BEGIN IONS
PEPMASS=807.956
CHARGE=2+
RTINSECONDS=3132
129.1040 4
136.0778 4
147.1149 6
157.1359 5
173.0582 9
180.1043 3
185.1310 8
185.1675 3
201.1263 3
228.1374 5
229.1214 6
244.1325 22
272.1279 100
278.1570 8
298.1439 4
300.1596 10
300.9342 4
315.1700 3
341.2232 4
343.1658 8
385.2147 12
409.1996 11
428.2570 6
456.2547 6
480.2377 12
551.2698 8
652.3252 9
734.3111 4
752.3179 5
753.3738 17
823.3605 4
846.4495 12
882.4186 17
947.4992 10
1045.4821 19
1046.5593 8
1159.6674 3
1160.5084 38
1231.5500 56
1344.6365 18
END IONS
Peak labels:
147.11 y1
278.16 y2
846.45 y8
947.50 y9
1046.56 y10
229.12 b2
456.25 b4
129.10 y1-H2O
201.13 a2
428.26 a4
Interpretation: EVVQLVTPGTAIEMK
Reliability: 90%
Other possibilities: nothing close
Modifications: none
Formula: C71H123N17O23S
Calculated mass: 1613.8698 Da
Explained intensity: 14%
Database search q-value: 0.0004
Neutral mass: 1613.897 Da
Stretches of unproven order: E1-V2, V3-Q4, P8-E13
Probable second peptide in the scan: DGVIADYETTAAMMK (2+, m/z 808.38): b2 173.06, b3 272.13, b4 385.21, y3 409.20, y4 480.24, y6 652.33, y7 753.37, y8 882.42, y9 1045.48, y10 1160.51, y11 1231.55, y12 1344.64

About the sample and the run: Sample details: material: bacterial cells; medium: meat simulation medium; time: exponential growth phase. The proteins had been digested by trypsin. Fragmentation by HCD; spectra measured on Q Exactive HF-X.